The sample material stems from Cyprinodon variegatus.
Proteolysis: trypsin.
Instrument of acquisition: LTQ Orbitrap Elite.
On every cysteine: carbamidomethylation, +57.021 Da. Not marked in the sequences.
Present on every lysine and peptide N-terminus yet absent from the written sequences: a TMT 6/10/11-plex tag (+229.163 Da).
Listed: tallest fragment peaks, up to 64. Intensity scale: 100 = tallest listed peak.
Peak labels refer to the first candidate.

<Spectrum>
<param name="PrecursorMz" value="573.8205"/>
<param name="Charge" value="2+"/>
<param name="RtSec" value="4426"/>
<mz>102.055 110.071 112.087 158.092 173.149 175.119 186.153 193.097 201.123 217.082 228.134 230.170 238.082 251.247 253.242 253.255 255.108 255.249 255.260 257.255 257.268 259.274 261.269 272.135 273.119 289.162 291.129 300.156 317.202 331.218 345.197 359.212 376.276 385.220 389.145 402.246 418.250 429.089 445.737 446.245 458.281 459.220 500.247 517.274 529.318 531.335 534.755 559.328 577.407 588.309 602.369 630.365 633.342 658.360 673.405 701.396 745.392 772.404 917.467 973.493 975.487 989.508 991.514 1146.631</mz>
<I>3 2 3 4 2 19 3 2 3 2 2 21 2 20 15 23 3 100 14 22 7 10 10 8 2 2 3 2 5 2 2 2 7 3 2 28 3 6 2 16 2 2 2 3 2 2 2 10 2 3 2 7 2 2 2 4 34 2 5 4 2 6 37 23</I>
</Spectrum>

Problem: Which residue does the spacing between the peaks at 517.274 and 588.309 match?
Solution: The spacing comes out at 71.035. That corresponds to alanine (A), residue mass 71.037.

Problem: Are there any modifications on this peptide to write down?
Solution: No, none to report.

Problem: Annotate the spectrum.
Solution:
immonium E: 102.06
immonium R-NH3: 112.09
y1-NH3: 158.09
y1: 175.12
cleaved tag: 230.17
y2-NH3: 272.14
y2: 289.16
IAD internal: 300.16
b1: 317.20
y3-NH3: 385.22
y3: 402.25
a2: 418.25
b2: 446.25
y4-NH3: 500.25
y4: 517.27
a3: 531.34
b3: 559.33
y5: 588.31
a4: 602.37
b4: 630.37
y6: 701.40
b5: 745.39
parent: 1146.63

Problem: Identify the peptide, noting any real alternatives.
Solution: SEIADLNR
Certainty: near certain